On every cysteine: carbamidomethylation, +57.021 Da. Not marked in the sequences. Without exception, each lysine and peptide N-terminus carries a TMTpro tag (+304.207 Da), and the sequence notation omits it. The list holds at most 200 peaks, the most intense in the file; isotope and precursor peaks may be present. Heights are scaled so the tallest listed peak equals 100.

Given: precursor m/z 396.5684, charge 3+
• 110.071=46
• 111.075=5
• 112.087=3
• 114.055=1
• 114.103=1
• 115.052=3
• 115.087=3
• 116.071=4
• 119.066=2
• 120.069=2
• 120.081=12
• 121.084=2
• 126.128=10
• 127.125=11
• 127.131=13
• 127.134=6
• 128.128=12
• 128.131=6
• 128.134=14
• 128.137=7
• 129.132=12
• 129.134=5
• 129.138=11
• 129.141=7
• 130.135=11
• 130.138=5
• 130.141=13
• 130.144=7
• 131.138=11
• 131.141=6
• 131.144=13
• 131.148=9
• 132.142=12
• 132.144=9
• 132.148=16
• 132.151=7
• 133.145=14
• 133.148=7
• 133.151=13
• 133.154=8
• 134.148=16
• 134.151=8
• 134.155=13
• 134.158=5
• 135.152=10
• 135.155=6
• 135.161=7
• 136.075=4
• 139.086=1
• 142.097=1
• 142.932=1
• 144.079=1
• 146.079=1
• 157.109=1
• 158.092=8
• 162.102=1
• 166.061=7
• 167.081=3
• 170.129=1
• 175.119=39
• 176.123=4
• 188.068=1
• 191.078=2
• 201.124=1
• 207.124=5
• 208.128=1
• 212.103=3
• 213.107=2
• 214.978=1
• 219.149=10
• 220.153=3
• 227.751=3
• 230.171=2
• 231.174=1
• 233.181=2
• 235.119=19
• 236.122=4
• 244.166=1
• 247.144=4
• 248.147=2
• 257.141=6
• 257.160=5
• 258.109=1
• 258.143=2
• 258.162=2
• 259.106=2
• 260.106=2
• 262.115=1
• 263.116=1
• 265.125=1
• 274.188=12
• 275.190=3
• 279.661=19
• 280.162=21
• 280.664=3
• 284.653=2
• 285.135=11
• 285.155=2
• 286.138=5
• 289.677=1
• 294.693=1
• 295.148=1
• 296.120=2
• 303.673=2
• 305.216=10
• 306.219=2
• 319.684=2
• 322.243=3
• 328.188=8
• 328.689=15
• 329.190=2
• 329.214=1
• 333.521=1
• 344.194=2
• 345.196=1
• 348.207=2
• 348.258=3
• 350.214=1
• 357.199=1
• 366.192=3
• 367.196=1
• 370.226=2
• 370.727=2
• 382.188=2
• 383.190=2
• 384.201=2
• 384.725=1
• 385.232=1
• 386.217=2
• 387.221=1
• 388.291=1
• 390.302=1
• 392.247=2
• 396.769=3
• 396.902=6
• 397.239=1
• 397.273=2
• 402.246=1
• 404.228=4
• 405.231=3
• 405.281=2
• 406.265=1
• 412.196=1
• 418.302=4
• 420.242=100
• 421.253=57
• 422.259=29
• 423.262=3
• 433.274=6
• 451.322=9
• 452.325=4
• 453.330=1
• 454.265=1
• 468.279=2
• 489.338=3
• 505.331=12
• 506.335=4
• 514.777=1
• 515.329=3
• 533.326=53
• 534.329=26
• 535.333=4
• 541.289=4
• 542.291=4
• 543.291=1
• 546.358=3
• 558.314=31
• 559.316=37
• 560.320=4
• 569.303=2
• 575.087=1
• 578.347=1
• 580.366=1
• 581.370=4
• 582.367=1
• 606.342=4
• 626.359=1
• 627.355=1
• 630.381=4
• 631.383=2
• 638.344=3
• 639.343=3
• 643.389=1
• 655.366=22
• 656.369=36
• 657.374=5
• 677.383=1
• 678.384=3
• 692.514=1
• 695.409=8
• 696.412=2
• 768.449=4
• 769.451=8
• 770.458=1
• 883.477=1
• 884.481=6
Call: DLPHFVR (99%)
Modifications: only the fixed ones
Mass error: +4.2 ppm
Share of listed intensity explained: 73%
Bond coverage: 6 of 6
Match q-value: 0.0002
Species: Homo sapiens
Observed mass: 1186.683 Da
Residues the ladder does not order: none
Identified fragments:
  420.24 b1
  421.25 y3
  533.33 b2
  110.07 immonium H
  175.12 y1
  558.31 y4
  422.26 y3 isotope
  534.33 b2 isotope
  655.37 y5
  235.12 internal PH
  279.66 y4^2
  132.15 tag reporter
  134.15 tag reporter
  128.13 tag reporter
  133.15 tag reporter
  130.14 tag reporter
  134.16 tag reporter
  127.13 tag reporter
  131.14 tag reporter
  133.15 tag reporter
  505.33 a2
  129.13 tag reporter
  132.14 tag reporter
  274.19 y2
  128.13 tag reporter
  120.08 immonium F
  285.14 internal HF
  130.14 tag reporter
  129.14 tag reporter
  127.13 tag reporter
  131.14 tag reporter
  135.15 tag reporter
  126.13 tag reporter
  219.15 internal FV-CO
  305.22 whole tag
  131.15 tag reporter
  132.14 tag reporter
  328.19 y5^2
  134.15 tag reporter
  158.09 y1-NH3
  133.15 tag reporter
  135.16 tag reporter
  133.15 tag reporter
  130.14 tag reporter
  128.14 tag reporter
  132.15 tag reporter
  129.14 tag reporter
  128.13 tag reporter
  131.14 tag reporter
  135.16 tag reporter
  257.14 internal HF-CO
  127.13 tag reporter
  134.16 tag reporter
  257.16 y2-NH3
  111.08 immonium H isotope
  129.13 tag reporter
  207.12 internal PH-CO
  130.14 tag reporter
  768.45 y6
  176.12 y1 isotope
  630.38 b3
  236.12 internal PH isotope
  247.14 internal FV
  506.34 a2 isotope
  541.29 y4-NH3
  535.33 b2 2nd isotope
  404.23 y3-NH3
  638.34 y5-NH3
  112.09 immonium R-NH3
  423.26 y3 2nd isotope
  220.15 internal FV-CO isotope
  275.19 y2 isotope
  382.19 internal PHF
  631.38 b3 isotope
  384.20 internal HFV
  121.08 immonium F isotope
  306.22 whole tag isotope
  258.14 internal HF-CO isotope
  258.16 y2-NH3 isotope
  392.25 a1
  208.13 internal PH-CO isotope
  157.11 y1-H2O
  384.73 y6^2

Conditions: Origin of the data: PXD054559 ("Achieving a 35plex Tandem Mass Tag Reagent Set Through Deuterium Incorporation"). The sample material stems from Homo sapiens. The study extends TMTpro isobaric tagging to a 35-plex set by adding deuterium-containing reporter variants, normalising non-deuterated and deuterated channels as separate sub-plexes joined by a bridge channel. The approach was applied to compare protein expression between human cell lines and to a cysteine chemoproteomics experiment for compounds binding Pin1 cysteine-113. Digestion: trypsin. Fragmented using HCD.